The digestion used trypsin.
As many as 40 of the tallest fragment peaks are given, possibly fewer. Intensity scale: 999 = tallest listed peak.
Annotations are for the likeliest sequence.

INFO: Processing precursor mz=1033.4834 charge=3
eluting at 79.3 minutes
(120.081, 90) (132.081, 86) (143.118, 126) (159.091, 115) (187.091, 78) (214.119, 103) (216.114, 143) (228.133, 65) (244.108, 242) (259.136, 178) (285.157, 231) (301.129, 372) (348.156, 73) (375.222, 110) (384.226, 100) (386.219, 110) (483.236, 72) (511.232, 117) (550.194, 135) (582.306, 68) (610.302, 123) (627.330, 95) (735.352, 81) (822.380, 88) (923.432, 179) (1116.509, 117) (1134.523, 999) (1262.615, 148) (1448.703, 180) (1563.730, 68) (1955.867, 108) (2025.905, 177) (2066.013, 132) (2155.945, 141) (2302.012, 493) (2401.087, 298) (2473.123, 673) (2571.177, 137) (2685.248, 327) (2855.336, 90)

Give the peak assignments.
120.081 immonium F
159.091 immonium W
214.119 int. NV
216.114 a2
228.133 int. IN
244.108 b2
285.157 int. GIN
301.129 b3
348.156 int. FEA
375.222 y3
384.226 int. GINV
511.232 b5-NH3
610.302 b6-NH3
627.330 b6
735.352 y7
822.380 y8
923.432 y9
1116.509 y11-H2O
1134.523 y11
1262.615 y12
1448.703 y13
1563.730 y14
2025.905 y18
2302.012 y20
2401.087 y21
2571.177 y23
2685.248 y24
2855.336 y26

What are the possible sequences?
GWGINVAVFEAFDEDWKPNTSGTSDVEK
Reliability: 99%